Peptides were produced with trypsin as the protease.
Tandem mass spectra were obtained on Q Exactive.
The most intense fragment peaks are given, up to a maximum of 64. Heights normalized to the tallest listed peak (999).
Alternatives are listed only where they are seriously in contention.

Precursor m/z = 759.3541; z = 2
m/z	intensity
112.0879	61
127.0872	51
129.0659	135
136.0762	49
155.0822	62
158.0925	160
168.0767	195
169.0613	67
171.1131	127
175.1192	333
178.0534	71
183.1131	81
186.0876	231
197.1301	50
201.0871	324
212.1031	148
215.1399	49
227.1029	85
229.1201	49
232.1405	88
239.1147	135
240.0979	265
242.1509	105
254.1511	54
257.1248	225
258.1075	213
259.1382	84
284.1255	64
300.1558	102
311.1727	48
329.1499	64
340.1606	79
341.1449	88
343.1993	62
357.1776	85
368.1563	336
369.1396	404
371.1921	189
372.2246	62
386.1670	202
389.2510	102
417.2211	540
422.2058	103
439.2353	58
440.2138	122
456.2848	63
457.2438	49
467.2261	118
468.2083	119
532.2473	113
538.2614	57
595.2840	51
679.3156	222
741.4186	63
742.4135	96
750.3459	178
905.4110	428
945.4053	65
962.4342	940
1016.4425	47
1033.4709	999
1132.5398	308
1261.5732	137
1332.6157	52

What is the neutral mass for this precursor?
With 1.00728 as the proton mass, (m/z − 1.00728) × 2 = 1516.694 Da.

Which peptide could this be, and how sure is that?
QGAEVAGPEFDANGR [99%]

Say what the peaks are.
112.0879 (imm R-NH3); 127.0872 (internal GP-CO); 129.0659 (internal GA); 155.0822 (internal GP); 158.0925 (a2); 168.0767 (b2-H2O); 169.0613 (b2-NH3); 171.1131 (internal VA); 175.1192 (y1); 186.0876 (b2); 201.0871 (internal AE); 227.1029 (internal PE); 229.1201 (internal EV); 232.1405 (y2); 239.1147 (b3-H2O); 240.0979 (b3-NH3); 257.1248 (b3); 258.1075 (internal GAE); 284.1255 (internal GPE); 300.1558 (internal AEV); 357.1776 (internal GAEV); 368.1563 (b4-H2O); 369.1396 (b4-NH3); 371.1921 (internal AEVA); 386.1670 (b4); 417.2211 (y4); 467.2261 (b5-H2O); 468.2083 (b5-NH3); 532.2473 (y5); 538.2614 (b6-H2O); 595.2840 (b7-H2O); 679.3156 (y6); 750.3459 (parent-H2O++); 905.4110 (y8); 945.4053 (y9-NH3); 962.4342 (y9); 1016.4425 (y10-NH3); 1033.4709 (y10); 1132.5398 (y11); 1261.5732 (y12); 1332.6157 (y13)

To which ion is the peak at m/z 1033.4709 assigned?
The m/z 1033.4709 peak is y10, meaning the last 10 residues (AGPEFDANGR), charge 1+.

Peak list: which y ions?
y1, y2, y4, y5, y6, y8, y9, y10, y11, y12 and y13.

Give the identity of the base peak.
m/z 1033.4709: y10, the last 10 residues (AGPEFDANGR), charge 1+.

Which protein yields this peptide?
Geranylgeranyl reductase (MSMEI_0998, I7G7T9), residues 121 to 135.